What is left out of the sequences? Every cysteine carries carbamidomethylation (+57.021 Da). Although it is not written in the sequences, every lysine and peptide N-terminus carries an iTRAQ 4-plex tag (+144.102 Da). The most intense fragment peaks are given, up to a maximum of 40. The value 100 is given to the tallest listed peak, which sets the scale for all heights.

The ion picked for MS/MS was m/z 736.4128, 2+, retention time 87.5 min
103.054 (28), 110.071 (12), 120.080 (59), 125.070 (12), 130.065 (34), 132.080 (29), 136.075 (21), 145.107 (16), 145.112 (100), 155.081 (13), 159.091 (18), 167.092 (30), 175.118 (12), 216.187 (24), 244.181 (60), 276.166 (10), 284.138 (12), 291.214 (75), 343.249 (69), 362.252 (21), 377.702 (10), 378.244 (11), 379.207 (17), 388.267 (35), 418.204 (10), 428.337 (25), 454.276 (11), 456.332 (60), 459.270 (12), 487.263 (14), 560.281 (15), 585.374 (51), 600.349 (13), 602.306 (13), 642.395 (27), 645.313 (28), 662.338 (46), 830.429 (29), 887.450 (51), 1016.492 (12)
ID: VVLEGPAPWGFR (confident)
Molecular formula: C68[13C]3H106N17[15N]O16
Error: +0.4 ppm
Intensity explained: 53%
Protein: PDZ and LIM domain protein 7 (PDLIM7, Q9NR12)
Residues: 6-17
Taxon: Homo sapiens
Precursor neutral mass: 1470.811 Da
Order not shown by the fragments: P6-A7, P8-W9, G10-F11
What each peak is:
imm. F	120.080
int. GP	155.081
imm. W	159.091
y1	175.118
a1	216.187
b1	244.181
int. PW	284.138
b2	343.249
y3	379.207
a3	428.337
b3	456.332
b4	585.374
b5	642.395
y5-NH3	645.313
y5	662.338
y7	830.429
y8	887.450
y9	1016.492

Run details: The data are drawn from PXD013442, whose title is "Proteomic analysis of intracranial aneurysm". The specimen is from Homo sapiens. Experimental condition: material: brain vessel tissue; groups in itraq mix: control and three intracranial aneurysm subgroups (pooled). Proteins were subjected to digestion with trypsin. Recorded with HCD fragmentation (instrument: LTQ Orbitrap).